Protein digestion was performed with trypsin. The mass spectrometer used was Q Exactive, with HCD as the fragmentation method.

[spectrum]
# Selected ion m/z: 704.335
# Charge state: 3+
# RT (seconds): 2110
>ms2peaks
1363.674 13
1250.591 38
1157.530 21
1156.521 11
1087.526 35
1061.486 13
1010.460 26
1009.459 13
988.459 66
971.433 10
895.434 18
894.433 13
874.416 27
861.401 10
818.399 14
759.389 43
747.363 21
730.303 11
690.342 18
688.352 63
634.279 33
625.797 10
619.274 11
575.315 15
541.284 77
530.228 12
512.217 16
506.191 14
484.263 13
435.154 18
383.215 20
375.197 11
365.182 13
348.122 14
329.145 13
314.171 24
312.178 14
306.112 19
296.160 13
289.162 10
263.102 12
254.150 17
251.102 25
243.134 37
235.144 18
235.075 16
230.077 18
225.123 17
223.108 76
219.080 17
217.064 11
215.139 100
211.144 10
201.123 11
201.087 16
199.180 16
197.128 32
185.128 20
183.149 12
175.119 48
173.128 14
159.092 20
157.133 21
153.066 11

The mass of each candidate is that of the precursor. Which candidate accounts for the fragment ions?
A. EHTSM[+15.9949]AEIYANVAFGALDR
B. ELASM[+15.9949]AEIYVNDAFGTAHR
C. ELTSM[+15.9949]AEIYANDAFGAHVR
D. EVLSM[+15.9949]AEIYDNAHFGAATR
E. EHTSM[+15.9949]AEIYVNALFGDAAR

B, namely ELASM[+15.9949]AEIYVNDAFGTAHR. Totals of matched b and y ions: 2 for A, 17 for B, 2 for C, 2 for D and 2 for E.

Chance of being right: 0.99
Fragment matches: 157.133 internal-LA-CO, 175.119 y_1, 185.128 internal-LA, 201.087 internal-AE, 215.139 a_2, 217.064 internal-SM[+15.9949]-H2O, 219.080 internal-M[+15.9949]A, 225.123 b_2-H2O, 230.077 internal-ND, 235.075 internal-SM[+15.9949], 243.134 b_2, 296.160 b_3-H2O, 306.112 internal-ASM[+15.9949], 312.178 y_2, 314.171 b_3, 329.145 internal-VND, 348.122 internal-M[+15.9949]AE, 383.215 y_3, 435.154 internal-SM[+15.9949]AE, 484.263 y_4, 530.228 b_5-H2O, 541.284 y_5, 619.274 b_6, 625.797 y_11^2, 688.352 y_6, 730.303 b_7-H2O, 759.389 y_7, 861.401 b_8, 874.416 y_8, 971.433 y_9-NH3, 988.459 y_9, 1087.526 y_10, 1250.591 y_11, 1363.674 y_12